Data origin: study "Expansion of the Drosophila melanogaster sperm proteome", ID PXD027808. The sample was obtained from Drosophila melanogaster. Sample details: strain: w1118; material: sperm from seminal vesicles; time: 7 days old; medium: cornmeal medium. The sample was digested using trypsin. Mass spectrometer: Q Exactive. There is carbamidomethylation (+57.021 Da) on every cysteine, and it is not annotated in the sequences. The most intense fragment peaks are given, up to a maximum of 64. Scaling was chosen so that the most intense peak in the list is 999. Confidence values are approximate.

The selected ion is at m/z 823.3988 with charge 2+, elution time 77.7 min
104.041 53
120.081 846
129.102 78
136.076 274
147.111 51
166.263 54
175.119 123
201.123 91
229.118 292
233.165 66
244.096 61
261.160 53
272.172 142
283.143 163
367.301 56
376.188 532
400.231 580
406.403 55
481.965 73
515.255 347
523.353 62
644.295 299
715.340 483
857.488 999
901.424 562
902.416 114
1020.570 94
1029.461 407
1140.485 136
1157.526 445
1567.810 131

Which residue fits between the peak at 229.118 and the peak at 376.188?
Measured gap 147.070 versus residue mass 147.068: a match to phenylalanine (F).

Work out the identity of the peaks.
120.08 = immonium F; 175.12 = y1; 201.12 = a2; 229.12 = b2; 233.17 = internal-FI-CO; 261.16 = internal-FI; 272.17 = y2; 376.19 = b3; 400.23 = y4; 515.26 = y5; 644.30 = y6; 715.34 = y7; 901.42 = y8; 1029.46 = y9; 1140.49 = y10-NH3; 1157.53 = y10

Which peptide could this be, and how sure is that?
1. IDFIQQWAEN[Deamidated]GAPR | 99%

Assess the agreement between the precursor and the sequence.
Calc. m/z 823.4021, error -4.0 ppm.

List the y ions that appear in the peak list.
y1, y2, y4, y5, y6, y7, y8, y9 and y10.

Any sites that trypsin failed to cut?
Count: 0.

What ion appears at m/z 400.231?
You are looking at y4 at m/z 400.231, which corresponds to the last 4 residues (GAPR), charge 1+.